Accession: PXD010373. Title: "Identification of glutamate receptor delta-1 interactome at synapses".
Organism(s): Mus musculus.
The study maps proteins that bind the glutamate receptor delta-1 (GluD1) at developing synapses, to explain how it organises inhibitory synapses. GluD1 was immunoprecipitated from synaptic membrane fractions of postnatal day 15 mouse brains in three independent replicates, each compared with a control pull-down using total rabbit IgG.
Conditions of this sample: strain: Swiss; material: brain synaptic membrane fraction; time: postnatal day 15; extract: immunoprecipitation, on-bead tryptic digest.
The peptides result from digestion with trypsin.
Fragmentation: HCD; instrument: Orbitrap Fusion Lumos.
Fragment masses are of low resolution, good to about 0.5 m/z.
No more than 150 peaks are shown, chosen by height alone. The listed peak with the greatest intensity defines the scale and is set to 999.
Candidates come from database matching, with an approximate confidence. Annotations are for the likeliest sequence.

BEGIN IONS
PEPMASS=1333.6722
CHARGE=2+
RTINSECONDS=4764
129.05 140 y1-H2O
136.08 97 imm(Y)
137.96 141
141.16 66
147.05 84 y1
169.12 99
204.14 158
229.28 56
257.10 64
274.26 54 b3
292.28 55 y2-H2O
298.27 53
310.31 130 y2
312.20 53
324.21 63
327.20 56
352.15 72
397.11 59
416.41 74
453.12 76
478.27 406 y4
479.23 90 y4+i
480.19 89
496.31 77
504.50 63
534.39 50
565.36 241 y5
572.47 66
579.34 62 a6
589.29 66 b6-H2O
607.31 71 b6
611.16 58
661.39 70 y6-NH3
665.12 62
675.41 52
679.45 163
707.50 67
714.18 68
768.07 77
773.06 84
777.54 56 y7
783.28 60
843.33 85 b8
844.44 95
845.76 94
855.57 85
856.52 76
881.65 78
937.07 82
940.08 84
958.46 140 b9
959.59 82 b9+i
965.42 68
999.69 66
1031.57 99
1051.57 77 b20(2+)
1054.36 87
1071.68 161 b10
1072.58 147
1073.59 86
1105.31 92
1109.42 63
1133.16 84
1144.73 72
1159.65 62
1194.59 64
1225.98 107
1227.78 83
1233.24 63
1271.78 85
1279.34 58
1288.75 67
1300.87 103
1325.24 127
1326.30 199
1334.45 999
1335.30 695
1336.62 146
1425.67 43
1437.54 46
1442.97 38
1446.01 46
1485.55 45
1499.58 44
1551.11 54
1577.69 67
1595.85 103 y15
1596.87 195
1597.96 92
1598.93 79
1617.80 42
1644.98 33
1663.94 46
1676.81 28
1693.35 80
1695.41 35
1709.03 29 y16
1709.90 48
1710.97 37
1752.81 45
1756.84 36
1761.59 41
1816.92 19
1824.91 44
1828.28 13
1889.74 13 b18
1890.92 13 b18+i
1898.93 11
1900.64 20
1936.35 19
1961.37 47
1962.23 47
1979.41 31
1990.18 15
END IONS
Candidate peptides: {"TDGSFVVHDIPSGSYVVEVISPAYK": "confident, 99%"}
Calculated monoisotopic mass: 2665.3275 Da
From protein: Endoplasmic reticulum membrane protein complex subunit 7 (Emc7, Q9EP72)
Position in protein: 79-103
Taxon: Mus musculus
Residues whose order the peaks leave open: T1-G3, S4-V6, V7-H8, P11-E18, V19-I20, P22-A23